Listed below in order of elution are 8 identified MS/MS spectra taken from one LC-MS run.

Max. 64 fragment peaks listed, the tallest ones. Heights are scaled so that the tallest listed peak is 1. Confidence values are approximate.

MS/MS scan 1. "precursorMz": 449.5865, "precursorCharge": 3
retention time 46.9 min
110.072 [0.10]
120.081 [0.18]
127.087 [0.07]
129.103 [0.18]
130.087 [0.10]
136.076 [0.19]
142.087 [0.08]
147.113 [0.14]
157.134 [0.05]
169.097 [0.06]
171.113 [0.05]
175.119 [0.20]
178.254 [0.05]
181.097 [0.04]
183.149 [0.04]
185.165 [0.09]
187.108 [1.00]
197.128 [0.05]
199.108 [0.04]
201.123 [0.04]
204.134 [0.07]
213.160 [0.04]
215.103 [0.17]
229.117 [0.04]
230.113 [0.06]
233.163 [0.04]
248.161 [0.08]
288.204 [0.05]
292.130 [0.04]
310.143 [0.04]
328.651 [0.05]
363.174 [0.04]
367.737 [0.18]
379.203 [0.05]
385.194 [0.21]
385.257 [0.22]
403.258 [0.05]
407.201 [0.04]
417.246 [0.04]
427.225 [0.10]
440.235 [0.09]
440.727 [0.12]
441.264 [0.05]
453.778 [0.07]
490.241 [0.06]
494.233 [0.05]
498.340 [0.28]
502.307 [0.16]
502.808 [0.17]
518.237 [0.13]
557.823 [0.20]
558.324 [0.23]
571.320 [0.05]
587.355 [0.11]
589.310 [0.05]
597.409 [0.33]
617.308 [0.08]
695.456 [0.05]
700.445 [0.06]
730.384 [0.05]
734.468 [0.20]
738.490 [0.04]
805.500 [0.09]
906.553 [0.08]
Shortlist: {"DVEPTAHVLPLR": "99%"}
Mass error: +1.7 ppm
Intensity explained: 58%
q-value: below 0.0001
Precursor neutral mass: 1345.738 Da
Ions assigned:
110.072	Imm-H
171.113	internal PT-CO
175.119	y1
181.097	internal PT-H2O
185.165	internal VL-CO
187.108	a2
199.108	internal PT
201.123	internal VE-CO
213.160	internal VL
215.103	b2
229.117	internal VE
288.204	y2
367.737	y6^2
385.257	y3
403.258	y7^2
407.201	internal PTAH
453.778	y8^2
498.340	y4
502.307	y9^2
502.808	y9^2 isotope
557.823	y10-H2O^2
558.324	y10-H2O^2 isotope
597.409	y5
734.468	y6
805.500	y7
906.553	y8

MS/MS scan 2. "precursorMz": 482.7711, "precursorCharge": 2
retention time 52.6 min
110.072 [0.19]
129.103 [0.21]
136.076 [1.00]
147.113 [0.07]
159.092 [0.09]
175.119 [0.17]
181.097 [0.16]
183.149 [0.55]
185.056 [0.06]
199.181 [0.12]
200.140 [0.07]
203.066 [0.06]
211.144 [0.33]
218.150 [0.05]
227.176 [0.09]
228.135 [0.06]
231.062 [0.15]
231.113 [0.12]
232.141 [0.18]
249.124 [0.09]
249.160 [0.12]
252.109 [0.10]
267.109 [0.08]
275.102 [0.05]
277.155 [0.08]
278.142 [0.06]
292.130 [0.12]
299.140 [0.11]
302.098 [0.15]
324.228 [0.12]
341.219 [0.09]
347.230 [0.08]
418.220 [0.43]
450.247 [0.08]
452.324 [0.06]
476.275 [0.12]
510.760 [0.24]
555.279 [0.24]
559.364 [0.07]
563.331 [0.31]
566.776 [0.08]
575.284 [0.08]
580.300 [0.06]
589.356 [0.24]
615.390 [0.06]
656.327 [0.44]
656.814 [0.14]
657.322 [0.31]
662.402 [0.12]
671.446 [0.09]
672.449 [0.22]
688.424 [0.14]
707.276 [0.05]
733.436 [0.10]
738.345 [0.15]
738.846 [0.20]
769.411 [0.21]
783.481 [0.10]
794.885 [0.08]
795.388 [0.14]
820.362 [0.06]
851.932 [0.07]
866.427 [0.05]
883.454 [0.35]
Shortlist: {"EFVLETVK": "90%"}
Mass error: -0.1 ppm
Intensity explained: 9%
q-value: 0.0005
Precursor neutral mass: 963.528 Da
Ions assigned:
129.103	y1-H2O
147.113	y1
249.124	a2
347.230	y3
476.275	y4
589.356	y5
688.424	y6
Probably co-isolated: KPLLYYEHNITHWGR, charge 4, m/z 482.51; its peaks: y1 175.119, y2 232.141, y3 418.220, b4 452.324, y4 555.279, b5 615.390, y5 656.327, y6 769.411, y7 883.454

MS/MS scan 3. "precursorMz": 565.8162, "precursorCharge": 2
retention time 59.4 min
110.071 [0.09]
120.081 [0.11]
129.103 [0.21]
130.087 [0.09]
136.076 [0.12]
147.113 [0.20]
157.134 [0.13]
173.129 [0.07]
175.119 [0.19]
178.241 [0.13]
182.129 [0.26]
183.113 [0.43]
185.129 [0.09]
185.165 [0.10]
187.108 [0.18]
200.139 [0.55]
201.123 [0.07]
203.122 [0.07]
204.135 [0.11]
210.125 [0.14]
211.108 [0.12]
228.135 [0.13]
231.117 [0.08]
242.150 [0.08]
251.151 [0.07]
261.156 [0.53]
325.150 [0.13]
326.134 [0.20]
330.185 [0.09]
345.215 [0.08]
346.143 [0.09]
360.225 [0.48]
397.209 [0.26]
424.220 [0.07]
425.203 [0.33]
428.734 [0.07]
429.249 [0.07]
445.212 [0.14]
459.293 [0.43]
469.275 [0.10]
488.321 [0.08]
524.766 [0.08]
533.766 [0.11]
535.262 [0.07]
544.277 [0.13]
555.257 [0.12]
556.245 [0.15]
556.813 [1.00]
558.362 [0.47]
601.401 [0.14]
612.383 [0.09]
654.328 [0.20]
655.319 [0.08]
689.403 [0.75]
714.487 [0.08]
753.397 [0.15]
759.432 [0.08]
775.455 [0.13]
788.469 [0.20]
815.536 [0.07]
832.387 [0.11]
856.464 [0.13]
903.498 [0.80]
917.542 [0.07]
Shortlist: {"QVDVMVVVGGK": "99%"}
Mass error: +1.2 ppm
Intensity explained: 68%
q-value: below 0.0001
Precursor neutral mass: 1129.618 Da
Ions assigned:
129.103	y1-H2O
130.087	y1-NH3
147.113	y1
187.108	y2-NH3
200.139	a2
203.122	internal VM-CO
204.135	y2
210.125	b2-H2O
211.108	b2-NH3
228.135	b2
231.117	internal VM
261.156	y3
325.150	b3-H2O
326.134	b3-NH3
330.185	internal VMV
346.143	internal DVM
360.225	y4
424.220	b4-H2O
425.203	b4-NH3
445.212	internal VDVM
459.293	y5
555.257	b5-H2O
556.245	b5-NH3
556.813	prec-H2O^2
558.362	y6
654.328	b6-H2O
655.319	b6-NH3
689.403	y7
753.397	b7-H2O
788.469	y8
903.498	y9

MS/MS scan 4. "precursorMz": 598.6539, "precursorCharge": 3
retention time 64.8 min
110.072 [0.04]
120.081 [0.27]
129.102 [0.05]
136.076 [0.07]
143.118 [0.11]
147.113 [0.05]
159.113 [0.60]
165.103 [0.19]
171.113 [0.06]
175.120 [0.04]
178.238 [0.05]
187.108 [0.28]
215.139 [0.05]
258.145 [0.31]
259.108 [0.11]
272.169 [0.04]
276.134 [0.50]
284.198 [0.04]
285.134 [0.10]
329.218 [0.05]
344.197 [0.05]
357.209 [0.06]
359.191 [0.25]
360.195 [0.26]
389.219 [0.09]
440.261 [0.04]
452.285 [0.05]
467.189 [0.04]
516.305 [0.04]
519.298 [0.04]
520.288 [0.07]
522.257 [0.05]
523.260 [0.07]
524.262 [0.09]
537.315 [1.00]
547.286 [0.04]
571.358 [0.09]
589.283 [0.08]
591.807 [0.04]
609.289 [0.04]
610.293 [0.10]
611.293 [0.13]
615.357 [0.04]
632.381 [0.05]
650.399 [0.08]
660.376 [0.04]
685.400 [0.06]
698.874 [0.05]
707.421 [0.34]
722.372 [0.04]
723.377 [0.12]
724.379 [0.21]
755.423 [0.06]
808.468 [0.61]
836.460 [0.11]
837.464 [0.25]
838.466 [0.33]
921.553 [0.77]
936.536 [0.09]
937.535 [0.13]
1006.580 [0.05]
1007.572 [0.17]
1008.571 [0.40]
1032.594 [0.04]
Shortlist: {"FHLTIAGMTHNPIVSR": "90%"}
Mass error: -0.4 ppm
Intensity explained: 9%
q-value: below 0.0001
Precursor neutral mass: 1792.940 Da
Ions assigned:
110.072	Imm-H
120.081	Imm-F
175.120	y1
285.134	b2
344.197	y3-NH3
547.286	y10-H2O^2
571.358	y5
591.807	y11^2
685.400	y6
698.874	y13^2
755.423	y14^2
Probably co-isolated: FQLTGIPPAPR, charge 2, m/z 598.84; its peaks: b2 276.134, b3 389.219, y4 440.261, y5 537.315, y6 650.399, b6 660.376, y7 707.421, y8 808.468, y9 921.553

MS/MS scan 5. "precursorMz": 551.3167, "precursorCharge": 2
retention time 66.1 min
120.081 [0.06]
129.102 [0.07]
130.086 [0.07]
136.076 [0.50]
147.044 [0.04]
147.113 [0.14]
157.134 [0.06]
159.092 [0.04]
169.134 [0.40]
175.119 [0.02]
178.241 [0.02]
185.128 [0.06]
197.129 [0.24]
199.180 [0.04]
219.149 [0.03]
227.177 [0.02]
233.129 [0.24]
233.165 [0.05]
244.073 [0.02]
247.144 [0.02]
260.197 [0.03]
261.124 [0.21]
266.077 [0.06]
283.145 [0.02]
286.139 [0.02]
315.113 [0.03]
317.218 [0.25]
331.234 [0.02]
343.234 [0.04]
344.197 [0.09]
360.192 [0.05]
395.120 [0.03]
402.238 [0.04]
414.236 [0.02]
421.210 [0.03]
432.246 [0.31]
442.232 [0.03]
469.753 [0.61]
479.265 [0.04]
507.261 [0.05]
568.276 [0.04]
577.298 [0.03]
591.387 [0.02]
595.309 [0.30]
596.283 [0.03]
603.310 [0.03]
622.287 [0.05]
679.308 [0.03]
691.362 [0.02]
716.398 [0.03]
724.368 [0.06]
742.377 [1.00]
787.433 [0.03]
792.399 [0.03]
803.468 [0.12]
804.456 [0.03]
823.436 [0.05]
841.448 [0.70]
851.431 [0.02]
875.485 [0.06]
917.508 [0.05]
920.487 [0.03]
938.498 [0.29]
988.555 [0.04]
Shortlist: {"LANPDLFLAK": "90%"}
Mass error: -3.8 ppm
Intensity explained: 14%
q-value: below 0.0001
Precursor neutral mass: 1100.619 Da
Ions assigned:
120.081	Imm-F
129.102	y1-H2O
130.086	y1-NH3
147.113	y1
157.134	a2
185.128	b2
331.234	y3
402.238	y7^2
591.387	y5
803.468	y7
917.508	y8
938.498	b9-NH3
988.555	y9
Probably co-isolated: YPFVYDLGK, charge 2, m/z 551.28; its peaks: b2 261.124, y3 317.218, y4 432.246, b4 507.261, y5 595.309, y7 841.448

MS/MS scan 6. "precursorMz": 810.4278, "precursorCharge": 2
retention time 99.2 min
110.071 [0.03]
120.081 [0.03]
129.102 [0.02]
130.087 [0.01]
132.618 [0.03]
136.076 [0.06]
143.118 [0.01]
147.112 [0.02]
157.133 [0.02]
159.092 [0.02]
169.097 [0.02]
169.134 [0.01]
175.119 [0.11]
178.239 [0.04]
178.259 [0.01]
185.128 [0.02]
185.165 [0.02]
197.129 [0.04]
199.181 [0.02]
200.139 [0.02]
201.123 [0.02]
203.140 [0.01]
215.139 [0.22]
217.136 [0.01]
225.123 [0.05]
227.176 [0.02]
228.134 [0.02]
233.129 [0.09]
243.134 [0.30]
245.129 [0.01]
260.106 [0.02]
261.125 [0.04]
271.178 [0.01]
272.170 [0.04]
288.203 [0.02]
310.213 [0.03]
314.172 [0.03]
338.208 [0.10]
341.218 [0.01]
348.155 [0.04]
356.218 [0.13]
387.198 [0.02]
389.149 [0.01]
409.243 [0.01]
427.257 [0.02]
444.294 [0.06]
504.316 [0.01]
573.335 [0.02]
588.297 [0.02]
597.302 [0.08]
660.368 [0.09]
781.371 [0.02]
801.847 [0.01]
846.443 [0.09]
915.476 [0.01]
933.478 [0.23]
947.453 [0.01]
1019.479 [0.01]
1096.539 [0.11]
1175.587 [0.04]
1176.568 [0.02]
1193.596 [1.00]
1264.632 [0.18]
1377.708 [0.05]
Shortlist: {"ELLAPYSWSEGVLR": "99%"}
Mass error: +3.4 ppm
Intensity explained: 84%
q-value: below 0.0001
Precursor neutral mass: 1618.841 Da
Ions assigned:
136.076	Imm-Y
157.133	internal LA-CO
159.092	Imm-W
169.097	internal AP
175.119	y1
185.128	internal LA
199.181	internal LL-CO
215.139	a2
225.123	b2-H2O
227.176	internal LL
233.129	internal PY-CO
243.134	b2
261.125	internal PY
271.178	y2-NH3
288.203	y2
338.208	b3-H2O
348.155	internal PYS
356.218	b3
409.243	b4-H2O
427.257	b4
444.294	y4
573.335	y5
588.297	y10-H2O^2
597.302	y10^2
660.368	y6
846.443	y7
915.476	y8-H2O
933.478	y8
1096.539	y9
1175.587	y10-H2O
1176.568	b10
1193.596	y10
1264.632	y11
1377.708	y12

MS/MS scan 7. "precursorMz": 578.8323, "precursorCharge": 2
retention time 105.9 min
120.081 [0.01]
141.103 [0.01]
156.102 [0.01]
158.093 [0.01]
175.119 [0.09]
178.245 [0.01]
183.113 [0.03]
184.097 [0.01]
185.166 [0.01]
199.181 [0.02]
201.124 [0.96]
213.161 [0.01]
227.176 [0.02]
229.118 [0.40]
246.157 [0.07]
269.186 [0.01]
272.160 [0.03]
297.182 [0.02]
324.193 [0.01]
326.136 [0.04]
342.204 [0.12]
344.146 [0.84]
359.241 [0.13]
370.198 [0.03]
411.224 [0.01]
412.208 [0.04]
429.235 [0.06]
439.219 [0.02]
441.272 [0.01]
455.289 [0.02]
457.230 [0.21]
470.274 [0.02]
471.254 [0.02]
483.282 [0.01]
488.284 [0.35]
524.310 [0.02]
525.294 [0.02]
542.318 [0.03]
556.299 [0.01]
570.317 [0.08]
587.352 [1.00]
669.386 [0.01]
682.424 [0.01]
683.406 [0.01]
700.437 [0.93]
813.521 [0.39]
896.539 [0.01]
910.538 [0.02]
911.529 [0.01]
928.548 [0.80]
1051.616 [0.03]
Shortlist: {"DLDLLVELAR": "99%"}
Mass error: +0.1 ppm
Intensity explained: 95%
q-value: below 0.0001
Precursor neutral mass: 1155.650 Da
Ions assigned:
158.093	y1-NH3
175.119	y1
185.166	internal LV-CO
199.181	internal LL-CO
201.124	a2
213.161	internal LV
227.176	internal LL
229.118	b2
246.157	y2
326.136	b3-H2O
342.204	internal LDL
344.146	b3
359.241	y3
429.235	a4
439.219	b4-H2O
441.272	internal DLLV
455.289	internal LDLL
457.230	b4
470.274	y4-H2O
471.254	y4-NH3
488.284	y4
542.318	a5
570.317	b5
587.352	y5
669.386	b6
682.424	y6-H2O
683.406	y6-NH3
700.437	y6
813.521	y7
910.538	y8-H2O
911.529	y8-NH3
928.548	y8

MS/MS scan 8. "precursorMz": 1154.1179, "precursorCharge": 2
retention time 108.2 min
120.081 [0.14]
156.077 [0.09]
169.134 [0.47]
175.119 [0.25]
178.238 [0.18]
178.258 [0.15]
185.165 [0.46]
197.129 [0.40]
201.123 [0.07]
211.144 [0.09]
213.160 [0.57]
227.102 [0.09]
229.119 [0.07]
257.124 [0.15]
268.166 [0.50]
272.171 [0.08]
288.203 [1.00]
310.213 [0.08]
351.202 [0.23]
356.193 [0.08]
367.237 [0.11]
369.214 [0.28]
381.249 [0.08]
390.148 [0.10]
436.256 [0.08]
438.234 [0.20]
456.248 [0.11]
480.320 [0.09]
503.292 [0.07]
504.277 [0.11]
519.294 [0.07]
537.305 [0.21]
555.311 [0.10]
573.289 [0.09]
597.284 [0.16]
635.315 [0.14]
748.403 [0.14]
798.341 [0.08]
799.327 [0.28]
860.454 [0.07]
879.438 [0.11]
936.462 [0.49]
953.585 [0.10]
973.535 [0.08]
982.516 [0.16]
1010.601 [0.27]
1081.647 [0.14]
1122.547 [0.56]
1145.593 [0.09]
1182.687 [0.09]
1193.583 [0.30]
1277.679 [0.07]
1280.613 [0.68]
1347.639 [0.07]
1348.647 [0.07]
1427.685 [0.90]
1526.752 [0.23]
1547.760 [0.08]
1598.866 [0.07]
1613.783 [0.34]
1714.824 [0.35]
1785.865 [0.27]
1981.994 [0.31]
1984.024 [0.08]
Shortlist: {"VLIPVATSVFSAWGMLMTDLR": "99%"}
Mass error: +2.0 ppm
Intensity explained: 71%
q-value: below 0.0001
Precursor neutral mass: 2306.221 Da
Ions assigned:
120.081	Imm-F
169.134	internal PV-CO
175.119	y1
185.165	a2
197.129	internal PV
201.123	internal DL-CO
211.144	internal IP
213.160	b2
229.119	internal DL
268.166	internal PVA
288.203	y2
310.213	internal IPV
369.214	internal PVAT
381.249	internal IPVA
456.248	internal PVATS
504.277	y4
555.311	internal PVATSV
635.315	y5
748.403	y6
879.438	y7
936.462	y8
1122.547	y9
1145.593	prec-NH3^2
1193.583	y10
1280.613	y11
1427.685	y12
1526.752	y13
1613.783	y14
1714.824	y15
1785.865	y16
1981.994	y18

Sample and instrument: Organism: Moorella thermoacetica ATCC 39073. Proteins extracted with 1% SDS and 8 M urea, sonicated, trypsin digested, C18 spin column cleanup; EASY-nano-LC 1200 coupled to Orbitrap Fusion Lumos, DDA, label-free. Proteins were digested with trypsin. Spectra were recorded on Orbitrap Fusion Lumos using HCD fragmentation.